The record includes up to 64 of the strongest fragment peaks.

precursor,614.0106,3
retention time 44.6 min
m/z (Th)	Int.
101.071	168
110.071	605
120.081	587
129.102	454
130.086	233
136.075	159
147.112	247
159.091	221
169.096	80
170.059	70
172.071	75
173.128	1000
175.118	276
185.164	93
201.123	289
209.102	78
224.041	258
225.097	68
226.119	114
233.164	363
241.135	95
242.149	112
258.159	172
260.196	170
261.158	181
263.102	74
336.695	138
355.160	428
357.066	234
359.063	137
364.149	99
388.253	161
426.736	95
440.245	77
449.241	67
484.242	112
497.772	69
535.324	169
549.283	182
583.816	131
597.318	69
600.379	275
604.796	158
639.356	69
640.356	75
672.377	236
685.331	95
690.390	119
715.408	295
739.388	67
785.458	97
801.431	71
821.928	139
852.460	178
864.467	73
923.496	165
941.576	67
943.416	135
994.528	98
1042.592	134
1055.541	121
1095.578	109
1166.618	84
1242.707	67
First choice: IFEAHSITGVIHFAGLK
Assignment confidence: 99%
Mods: none; Formula: C87H134N22O22; Calculated mass: 1839.0043 Da; Stretches of unproven order: I1-F2, E3-A4, T8-V10, A14-G15
Marked peaks: 110.071 is Imm-H; 120.081 is Imm-F; 129.102 is y1-H2O; 130.086 is y1-NH3; 147.112 is y1; 233.164 is a2; 242.149 is internal AGL; 260.196 is y2; 261.158 is b2; 336.695 is y6++; 388.253 is y4; 535.324 is y5; 672.377 is y6; 685.331 is b6; 690.390 is y13++; 785.458 is y7; 1042.592 is y10; 1055.541 is b10; 1242.707 is y12

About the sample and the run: Proteins were cut into peptides with trypsin. For these measurements the instrument was Q Exactive HF.